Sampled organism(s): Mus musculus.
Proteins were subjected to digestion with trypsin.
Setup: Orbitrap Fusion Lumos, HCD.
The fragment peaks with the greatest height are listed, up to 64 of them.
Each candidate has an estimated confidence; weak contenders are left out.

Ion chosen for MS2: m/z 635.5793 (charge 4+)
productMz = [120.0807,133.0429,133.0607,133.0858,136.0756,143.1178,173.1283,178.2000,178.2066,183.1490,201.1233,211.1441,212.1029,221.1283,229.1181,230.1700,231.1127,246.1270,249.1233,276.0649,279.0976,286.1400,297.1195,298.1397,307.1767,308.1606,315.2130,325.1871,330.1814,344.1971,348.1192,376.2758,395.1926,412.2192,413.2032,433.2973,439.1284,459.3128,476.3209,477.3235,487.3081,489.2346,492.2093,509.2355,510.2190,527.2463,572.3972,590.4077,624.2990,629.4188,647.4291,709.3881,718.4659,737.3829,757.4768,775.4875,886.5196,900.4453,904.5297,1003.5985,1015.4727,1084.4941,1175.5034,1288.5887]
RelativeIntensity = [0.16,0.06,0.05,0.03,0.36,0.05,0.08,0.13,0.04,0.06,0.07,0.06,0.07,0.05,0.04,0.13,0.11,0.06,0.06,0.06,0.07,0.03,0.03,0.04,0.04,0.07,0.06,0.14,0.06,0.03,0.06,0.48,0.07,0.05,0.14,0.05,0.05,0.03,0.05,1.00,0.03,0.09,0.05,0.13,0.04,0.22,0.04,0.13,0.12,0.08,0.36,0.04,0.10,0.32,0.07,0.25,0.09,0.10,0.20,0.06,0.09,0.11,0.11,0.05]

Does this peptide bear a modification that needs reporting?
Yes, it is modified: carbamidomethylation on C10 and a TMT 6/10/11-plex tag on K21.

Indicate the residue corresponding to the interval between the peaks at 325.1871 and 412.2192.
Taking the difference yields 87.0321, in agreement with serine (S), residue mass 87.0320.

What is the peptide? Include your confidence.
#1 NPLSDPLYDC[Carbamidomethyl]IFTVEGAGLTK[TMT6plex] (prob. 99%)

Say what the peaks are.
120.0807 = imm(F), 133.0429 = imm(C(cam)), 136.0756 = imm(Y), 173.1283 = internal LS-CO, 183.1490 = internal PL-CO, 201.1233 = internal LS, 211.1441 = internal PL, 212.1029 = b2, 221.1283 = internal FT-CO, 229.1181 = internal VE, 230.1700 = intact tag, 231.1127 = internal FT-H2O, 249.1233 = internal FT, 276.0649 = internal DC[Carbamidomethyl], 279.0976 = internal YD, 286.1400 = internal VEG, 307.1767 = b3-H2O, 308.1606 = b3-NH3, 315.2130 = y4-H2O++, 325.1871 = b3, 376.2758 = y1, 395.1926 = b4-NH3, 412.2192 = b4, 413.2032 = internal PLSD, 439.1284 = internal YDC[Carbamidomethyl], 459.3128 = y2-H2O, 477.3235 = y2, 489.2346 = internal DPLY, 509.2355 = b5-H2O, 510.2190 = b5-NH3, 527.2463 = b5, 572.3972 = y3-H2O, 590.4077 = y3, 624.2990 = b6, 629.4188 = y4-H2O, 647.4291 = y4, 709.3881 = a7, 718.4659 = y5, 737.3829 = b7, 757.4768 = y6-H2O, 775.4875 = y6, 886.5196 = y7-H2O, 900.4453 = b8, 904.5297 = y7, 1003.5985 = y8, 1015.4727 = b9, 1175.5034 = b10, 1288.5887 = b11

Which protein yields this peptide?
Protein-glutamine gamma-glutamyltransferase 2 (Tgm2, P21981), residues 610 to 630.